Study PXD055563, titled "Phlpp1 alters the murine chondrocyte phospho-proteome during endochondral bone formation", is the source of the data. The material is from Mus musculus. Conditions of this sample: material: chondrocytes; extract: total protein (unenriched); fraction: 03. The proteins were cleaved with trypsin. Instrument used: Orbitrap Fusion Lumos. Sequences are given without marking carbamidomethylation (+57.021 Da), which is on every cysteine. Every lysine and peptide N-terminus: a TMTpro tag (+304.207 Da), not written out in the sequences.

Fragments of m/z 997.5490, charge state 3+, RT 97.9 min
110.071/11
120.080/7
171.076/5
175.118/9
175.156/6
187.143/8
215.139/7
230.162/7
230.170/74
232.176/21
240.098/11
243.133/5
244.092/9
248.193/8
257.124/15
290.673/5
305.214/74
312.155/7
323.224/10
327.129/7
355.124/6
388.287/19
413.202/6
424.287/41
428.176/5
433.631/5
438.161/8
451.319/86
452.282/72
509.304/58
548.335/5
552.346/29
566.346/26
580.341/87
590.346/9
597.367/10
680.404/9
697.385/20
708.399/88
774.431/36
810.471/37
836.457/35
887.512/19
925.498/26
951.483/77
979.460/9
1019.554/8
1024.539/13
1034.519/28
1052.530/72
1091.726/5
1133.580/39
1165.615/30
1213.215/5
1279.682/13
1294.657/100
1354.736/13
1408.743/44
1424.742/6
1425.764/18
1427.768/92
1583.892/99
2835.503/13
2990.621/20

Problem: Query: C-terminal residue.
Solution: Lysine [K].

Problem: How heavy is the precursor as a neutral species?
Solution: Neutral mass = 3 × (m/z − 1.00728) = 2989.625 Da.

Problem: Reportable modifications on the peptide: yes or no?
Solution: No.

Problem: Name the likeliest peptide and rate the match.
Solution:
1. FGAQQDTIEIPEKDLMDK - 99%

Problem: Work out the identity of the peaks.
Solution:
| m/z | ion |
|---|---|
| 1294.657 | b9 |
| 1583.892 | y8 |
| 708.399 | b4 |
| 580.341 | b3 |
| 451.319 | y1 |
| 951.483 | b6 |
| 305.214 | intact tag |
| 1052.530 | b7 |
| 452.282 | b1 |
| 509.304 | b2 |
| 424.287 | a1 |
| 810.471 | y4 |
| 774.431 | int PEKD |
| 836.457 | b5 |
| 1165.615 | b8 |
| 552.346 | a3 |
| 1034.519 | b7-H2O |
| 566.346 | y2 |
| 925.498 | y5 |
| 2990.621 | precursor |
| 697.385 | y3 |
| 887.512 | int PEKDL |
| 257.124 | int QQ |
| 1024.539 | a7 |
| 680.404 | a4 |
| 244.092 | int QD |
| 187.143 | int TI-CO |
| 215.139 | int TI |
| 120.080 | imm(F) |
| 243.133 | int IE |
| 548.335 | y2-H2O |

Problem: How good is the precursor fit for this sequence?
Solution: The error is 0.0 ppm, given a calculated m/z of 997.5490.

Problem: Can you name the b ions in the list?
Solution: b1, b2, b3, b4, b5, b6, b7, b8 and b9.